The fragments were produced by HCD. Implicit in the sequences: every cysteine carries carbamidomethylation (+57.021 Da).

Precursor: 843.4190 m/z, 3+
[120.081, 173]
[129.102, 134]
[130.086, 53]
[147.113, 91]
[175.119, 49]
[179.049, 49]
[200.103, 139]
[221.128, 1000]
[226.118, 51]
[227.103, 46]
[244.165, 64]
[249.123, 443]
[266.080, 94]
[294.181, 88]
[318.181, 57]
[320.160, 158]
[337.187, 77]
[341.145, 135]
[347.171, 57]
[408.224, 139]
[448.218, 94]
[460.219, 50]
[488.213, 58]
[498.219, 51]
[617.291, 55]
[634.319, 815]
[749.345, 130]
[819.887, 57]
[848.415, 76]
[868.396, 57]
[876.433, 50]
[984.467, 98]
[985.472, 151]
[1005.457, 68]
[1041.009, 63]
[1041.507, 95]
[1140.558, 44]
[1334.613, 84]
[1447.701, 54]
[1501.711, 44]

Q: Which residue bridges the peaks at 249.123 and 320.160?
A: Between the peaks lies a gap of 71.037, matching alanine (A), for which the residue mass is 71.037.

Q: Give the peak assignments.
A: y(1) = 147.11, y(2) = 294.18, y(3) = 408.22, y(5) = 634.32, y(6) = 749.35, y(7) = 848.42, y(8) = 985.47, y(12) = 1501.71, y(13)^2 = 819.89, y(14)^2 = 876.43, y(16)^2 = 984.47, y(17)^2 = 1041.01, y(19)^2 = 1140.56, b(2) = 249.12, b(3) = 320.16, b(4) = 448.22, y(1)-18 = 129.10, y(1)-17 = 130.09, y(5)-17 = 617.29, a(2) = 221.13, int(AQ) = 200.10, int(PE) = 227.10, int(PEN) = 341.15, int(FAQ) = 347.17, int(PENF) = 488.21, F immonium = 120.08, y(17)^2 iso1 = 1041.51

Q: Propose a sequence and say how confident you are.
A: TFAQLSELHCDKLHVDPENFK
P(correct): 0.99

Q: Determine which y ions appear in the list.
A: y1, y2, y3, y5, y6, y7, y8, y12, y13, y14, y16, y17 and y19.

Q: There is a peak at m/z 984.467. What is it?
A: Ion y(16)^2 is the peak at m/z 984.467: the last 16 residues (SELHCDKLHVDPENFK), charge 2+.